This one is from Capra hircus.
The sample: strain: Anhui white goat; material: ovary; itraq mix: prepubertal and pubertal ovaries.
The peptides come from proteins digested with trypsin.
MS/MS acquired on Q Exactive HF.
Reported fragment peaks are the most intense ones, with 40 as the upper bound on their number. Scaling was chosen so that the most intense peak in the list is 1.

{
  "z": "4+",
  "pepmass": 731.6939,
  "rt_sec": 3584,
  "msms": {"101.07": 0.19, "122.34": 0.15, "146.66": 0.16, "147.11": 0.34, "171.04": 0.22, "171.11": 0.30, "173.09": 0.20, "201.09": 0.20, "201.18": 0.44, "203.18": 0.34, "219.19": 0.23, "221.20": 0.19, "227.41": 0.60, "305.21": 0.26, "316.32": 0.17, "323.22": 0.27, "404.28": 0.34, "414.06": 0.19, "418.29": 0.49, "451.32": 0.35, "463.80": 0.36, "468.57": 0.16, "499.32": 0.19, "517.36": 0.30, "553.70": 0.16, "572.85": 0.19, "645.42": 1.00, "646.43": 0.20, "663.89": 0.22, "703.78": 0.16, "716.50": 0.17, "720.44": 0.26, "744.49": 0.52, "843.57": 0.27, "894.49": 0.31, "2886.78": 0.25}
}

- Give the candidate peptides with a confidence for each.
  (+304.21)-IVQVVTAEAVAVLK(+304.21)GEQEK(+304.21)
Probability: 0.99
Runners-up: n/a

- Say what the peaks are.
    645.42 b3
  744.49 b4
  418.29 b1
  451.32 y1
  894.49 y5
  517.36 b2
  843.57 b5
  720.44 y7²⁺
  663.89 y6²⁺
  101.07 imm. Q

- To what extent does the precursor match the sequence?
  A theoretical m/z of 731.6953 puts the error at -1.9 ppm.